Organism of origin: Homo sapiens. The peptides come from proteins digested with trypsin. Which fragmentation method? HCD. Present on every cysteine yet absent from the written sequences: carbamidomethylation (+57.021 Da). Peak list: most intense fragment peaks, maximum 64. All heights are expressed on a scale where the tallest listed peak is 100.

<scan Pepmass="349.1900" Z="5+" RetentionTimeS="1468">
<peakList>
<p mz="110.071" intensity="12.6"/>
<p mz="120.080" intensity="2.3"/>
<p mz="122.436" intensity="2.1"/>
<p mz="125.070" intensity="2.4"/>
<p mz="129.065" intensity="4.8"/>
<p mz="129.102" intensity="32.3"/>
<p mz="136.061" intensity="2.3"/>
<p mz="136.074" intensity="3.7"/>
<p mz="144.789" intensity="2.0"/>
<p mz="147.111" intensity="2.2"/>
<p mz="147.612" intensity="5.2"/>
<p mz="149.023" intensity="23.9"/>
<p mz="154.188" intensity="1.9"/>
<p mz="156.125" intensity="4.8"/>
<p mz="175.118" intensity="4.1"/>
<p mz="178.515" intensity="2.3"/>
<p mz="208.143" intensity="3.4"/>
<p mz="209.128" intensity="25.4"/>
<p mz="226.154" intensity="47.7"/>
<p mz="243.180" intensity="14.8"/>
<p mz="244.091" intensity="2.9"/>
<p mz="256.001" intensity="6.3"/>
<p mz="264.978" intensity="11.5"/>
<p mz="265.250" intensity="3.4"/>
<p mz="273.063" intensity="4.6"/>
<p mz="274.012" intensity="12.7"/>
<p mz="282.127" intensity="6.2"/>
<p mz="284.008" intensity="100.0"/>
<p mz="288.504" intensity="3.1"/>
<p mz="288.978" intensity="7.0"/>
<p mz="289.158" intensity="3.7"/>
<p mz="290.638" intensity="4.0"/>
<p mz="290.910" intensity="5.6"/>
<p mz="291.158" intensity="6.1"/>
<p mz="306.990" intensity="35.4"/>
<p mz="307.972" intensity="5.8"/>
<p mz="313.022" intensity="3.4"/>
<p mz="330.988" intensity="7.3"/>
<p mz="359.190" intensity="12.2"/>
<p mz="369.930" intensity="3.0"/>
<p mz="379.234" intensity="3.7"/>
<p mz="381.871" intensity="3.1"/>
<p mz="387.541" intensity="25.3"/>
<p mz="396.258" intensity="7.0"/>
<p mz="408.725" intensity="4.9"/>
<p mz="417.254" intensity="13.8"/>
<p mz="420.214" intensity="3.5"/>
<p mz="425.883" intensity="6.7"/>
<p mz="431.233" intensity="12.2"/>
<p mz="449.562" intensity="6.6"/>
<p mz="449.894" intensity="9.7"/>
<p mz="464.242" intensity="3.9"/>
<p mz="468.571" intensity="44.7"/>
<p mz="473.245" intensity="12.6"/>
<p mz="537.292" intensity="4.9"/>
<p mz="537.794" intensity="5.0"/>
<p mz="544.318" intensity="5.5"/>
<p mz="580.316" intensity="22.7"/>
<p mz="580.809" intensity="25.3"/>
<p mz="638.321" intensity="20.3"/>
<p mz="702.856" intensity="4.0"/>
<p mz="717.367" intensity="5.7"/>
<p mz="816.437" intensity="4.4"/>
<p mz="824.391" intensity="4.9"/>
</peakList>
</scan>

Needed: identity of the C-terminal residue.
R, arginine.

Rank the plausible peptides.
KPIGADSKEVHYKNR
Chance of being right: 99%

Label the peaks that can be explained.
110.071 is imm H, 129.065 is internal GA, 136.074 is imm Y, 175.118 is y1, 208.143 is b2-H2O, 209.128 is b2-NH3, 226.154 is b2, 244.091 is internal GAD, 289.158 is y2, 359.190 is y5++, 379.234 is b4-NH3, 387.541 is y9+++, 396.258 is b4, 408.725 is y6++, 417.254 is y3, 425.883 is y10+++, 449.562 is y11+++, 449.894 is y11+++ isotope, 464.242 is y7-H2O++, 468.571 is y12+++, 473.245 is y7++, 537.292 is y8++, 537.794 is y8++ isotope, 580.316 is y4, 580.809 is y9++, 638.321 is y10++, 717.367 is y5, 816.437 is y6